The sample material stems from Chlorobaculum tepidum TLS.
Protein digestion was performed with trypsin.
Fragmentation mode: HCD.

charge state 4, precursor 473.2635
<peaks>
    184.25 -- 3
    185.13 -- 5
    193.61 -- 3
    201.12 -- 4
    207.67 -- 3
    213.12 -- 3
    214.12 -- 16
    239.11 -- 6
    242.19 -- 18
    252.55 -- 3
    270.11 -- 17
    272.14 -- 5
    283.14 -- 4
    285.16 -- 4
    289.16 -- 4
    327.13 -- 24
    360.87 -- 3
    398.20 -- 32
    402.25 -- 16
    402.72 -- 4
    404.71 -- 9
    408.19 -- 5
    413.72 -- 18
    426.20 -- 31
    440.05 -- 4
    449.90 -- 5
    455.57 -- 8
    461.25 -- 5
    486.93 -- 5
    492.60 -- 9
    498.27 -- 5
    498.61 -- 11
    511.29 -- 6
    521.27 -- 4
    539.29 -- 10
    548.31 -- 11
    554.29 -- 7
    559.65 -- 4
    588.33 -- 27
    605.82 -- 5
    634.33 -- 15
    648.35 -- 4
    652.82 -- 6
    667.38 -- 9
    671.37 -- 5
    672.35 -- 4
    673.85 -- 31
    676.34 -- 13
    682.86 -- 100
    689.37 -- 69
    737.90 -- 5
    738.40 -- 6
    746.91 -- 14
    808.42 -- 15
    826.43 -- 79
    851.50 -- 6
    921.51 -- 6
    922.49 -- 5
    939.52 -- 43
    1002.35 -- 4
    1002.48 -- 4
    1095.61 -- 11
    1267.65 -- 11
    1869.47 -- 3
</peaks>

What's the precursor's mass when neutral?
1889.025 Da. Working: subtract the proton mass 1.00728 from the m/z, then multiply by 4.

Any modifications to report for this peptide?
Negative.

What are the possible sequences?
GGVALKPGDGVIHTWLNR
Confidence: secure
Other possibilities: none

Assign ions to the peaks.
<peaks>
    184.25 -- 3 n/a
    185.13 -- 5 internal-AL
    193.61 -- 3 n/a
    201.12 -- 4 n/a
    207.67 -- 3 n/a
    213.12 -- 3 n/a
    214.12 -- 16 b3
    239.11 -- 6 internal-HT
    242.19 -- 18 internal-LK
    252.55 -- 3 n/a
    270.11 -- 17 internal-PGD
    272.14 -- 5 y2-NH3
    283.14 -- 4 n/a
    285.16 -- 4 b4
    289.16 -- 4 y2
    327.13 -- 24 internal-PGDG
    360.87 -- 3 n/a
    398.20 -- 32 internal-KPGD
    402.25 -- 16 y3
    402.72 -- 4 n/a
    404.71 -- 9 y6-H2O^2+
    408.19 -- 5 n/a
    413.72 -- 18 y6^2+
    426.20 -- 31 internal-PGDGV
    440.05 -- 4 n/a
    449.90 -- 5 n/a
    455.57 -- 8 y12^3+
    461.25 -- 5 y7-H2O^2+
    486.93 -- 5 n/a
    492.60 -- 9 n/a
    498.27 -- 5 y13^3+
    498.61 -- 11 n/a
    511.29 -- 6 n/a
    521.27 -- 4 n/a
    539.29 -- 10 internal-PGDGVI
    548.31 -- 11 y9^2+
    554.29 -- 7 n/a
    559.65 -- 4 y15^3+
    588.33 -- 27 y4
    605.82 -- 5 y10^2+
    634.33 -- 15 y11^2+
    648.35 -- 4 n/a
    652.82 -- 6 n/a
    667.38 -- 9 n/a
    671.37 -- 5 y5-H2O
    672.35 -- 4 y5-NH3
    673.85 -- 31 y12-H2O^2+
    676.34 -- 13 n/a
    682.86 -- 100 y12^2+
    689.37 -- 69 y5
    737.90 -- 5 y13-H2O^2+
    738.40 -- 6 y13-H2O^2+ iso1
    746.91 -- 14 y13^2+
    808.42 -- 15 y6-H2O
    826.43 -- 79 y6
    851.50 -- 6 n/a
    921.51 -- 6 y7-H2O
    922.49 -- 5 y7-NH3
    939.52 -- 43 y7
    1002.35 -- 4 n/a
    1002.48 -- 4 n/a
    1095.61 -- 11 y9
    1267.65 -- 11 y11
    1869.47 -- 3 n/a
</peaks>

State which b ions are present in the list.
b3 and b4.

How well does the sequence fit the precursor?
The calculated m/z comes out at 473.2641, for an error of -1.2 ppm.